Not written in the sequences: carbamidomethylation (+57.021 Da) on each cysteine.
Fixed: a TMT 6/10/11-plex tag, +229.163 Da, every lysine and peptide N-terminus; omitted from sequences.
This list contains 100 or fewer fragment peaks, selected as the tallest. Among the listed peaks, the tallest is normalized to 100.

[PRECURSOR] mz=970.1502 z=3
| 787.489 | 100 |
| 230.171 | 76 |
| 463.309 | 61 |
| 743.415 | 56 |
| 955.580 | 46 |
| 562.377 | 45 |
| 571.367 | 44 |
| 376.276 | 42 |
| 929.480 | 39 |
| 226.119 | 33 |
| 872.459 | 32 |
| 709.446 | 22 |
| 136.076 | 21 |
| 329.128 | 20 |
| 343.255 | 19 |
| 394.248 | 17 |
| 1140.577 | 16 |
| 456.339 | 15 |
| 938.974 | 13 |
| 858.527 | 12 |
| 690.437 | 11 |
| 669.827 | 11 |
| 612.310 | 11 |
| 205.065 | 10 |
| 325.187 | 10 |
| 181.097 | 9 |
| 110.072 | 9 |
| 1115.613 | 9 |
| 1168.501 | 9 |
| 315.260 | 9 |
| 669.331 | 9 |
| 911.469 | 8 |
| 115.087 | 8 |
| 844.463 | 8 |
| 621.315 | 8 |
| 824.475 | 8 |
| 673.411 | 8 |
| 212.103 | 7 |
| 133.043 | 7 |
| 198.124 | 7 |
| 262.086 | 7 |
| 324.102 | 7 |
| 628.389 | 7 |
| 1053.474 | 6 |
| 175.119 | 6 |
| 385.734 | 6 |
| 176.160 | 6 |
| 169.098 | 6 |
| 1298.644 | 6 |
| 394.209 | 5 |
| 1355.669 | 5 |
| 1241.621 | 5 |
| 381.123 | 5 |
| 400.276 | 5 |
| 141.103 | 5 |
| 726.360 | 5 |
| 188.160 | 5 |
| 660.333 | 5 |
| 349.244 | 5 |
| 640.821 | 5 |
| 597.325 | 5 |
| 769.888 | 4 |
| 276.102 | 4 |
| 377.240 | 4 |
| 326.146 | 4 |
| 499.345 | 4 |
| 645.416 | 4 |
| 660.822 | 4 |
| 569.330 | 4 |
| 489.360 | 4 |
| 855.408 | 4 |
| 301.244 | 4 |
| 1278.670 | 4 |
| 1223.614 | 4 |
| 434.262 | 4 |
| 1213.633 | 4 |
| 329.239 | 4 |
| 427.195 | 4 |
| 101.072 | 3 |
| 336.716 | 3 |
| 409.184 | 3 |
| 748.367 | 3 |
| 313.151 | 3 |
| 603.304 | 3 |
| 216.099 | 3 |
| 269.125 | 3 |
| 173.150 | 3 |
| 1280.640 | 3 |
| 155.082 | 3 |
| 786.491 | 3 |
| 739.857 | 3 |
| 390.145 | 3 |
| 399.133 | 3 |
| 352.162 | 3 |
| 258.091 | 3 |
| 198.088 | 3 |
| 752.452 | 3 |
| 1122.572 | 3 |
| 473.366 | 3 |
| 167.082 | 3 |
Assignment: LLDGDEGPNTGGM[Oxidation]GAYCPAPQVSK [99%]
Modified residues: oxidation on M13 | Chemical formula: C118[13C]8H200N30[15N]2O42S2 | Bonds covered: 20 of 23 | Source protein: Trifunctional purine biosynthetic protein adenosine-3 (Gart, Q64737) | Protein positions: 221-244 | Neutral mass: 2907.429 Da | Residues the ladder does not order: P8-N9, M13-A15
Explained peaks:
y1: 376.276
y2: 463.309
y3: 562.377
y4: 690.437
y5: 787.489
y5^2: 394.248
y6: 858.527
y7: 955.580
y8: 1115.613
y9: 1278.670
b1: 343.255
b2: 456.339
b3: 571.367
b4: 628.389
b5: 743.415
b6: 872.459
b7: 929.480
b9: 1140.577
b10: 1241.621
b11: 1298.644
b12: 1355.669
y4-17: 673.411
y4-18^2: 336.716
y5-17^2: 385.734
b7-18: 911.469
b9-18: 1122.572
b10-18: 1223.614
b11-18: 1280.640
a1: 315.260
a6: 844.463
a10: 1213.633
int. PA-28: 141.103
int. GP: 155.082
int. PA: 169.098
int. NT-18: 198.088
int. PQ-28: 198.124
int. GM[Oxidation]: 205.065
int. PN: 212.103
int. NT: 216.099
int. PQ: 226.119
int. CP: 258.091
int. GGM[Oxidation]: 262.086
int. GPN: 269.125
int. M[Oxidation]GA: 276.102
int. PNT: 313.151
int. YC: 324.102
int. PQV: 325.187
int. CPA: 329.128
int. PAPQ: 394.209
int. PNTGG: 427.195
Q immonium: 101.072
C(cam) immonium: 133.043
Y immonium: 136.076
cleaved tag: 230.171

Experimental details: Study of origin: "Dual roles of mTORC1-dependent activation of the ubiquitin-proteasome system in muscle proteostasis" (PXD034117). Sampled organism(s): Mus musculus. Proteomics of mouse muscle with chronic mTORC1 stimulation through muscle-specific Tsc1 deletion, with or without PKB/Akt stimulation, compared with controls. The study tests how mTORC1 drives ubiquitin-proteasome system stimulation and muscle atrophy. Sample details: material: skeletal muscle. Cleaved with trypsin. Measured on Q Exactive HF.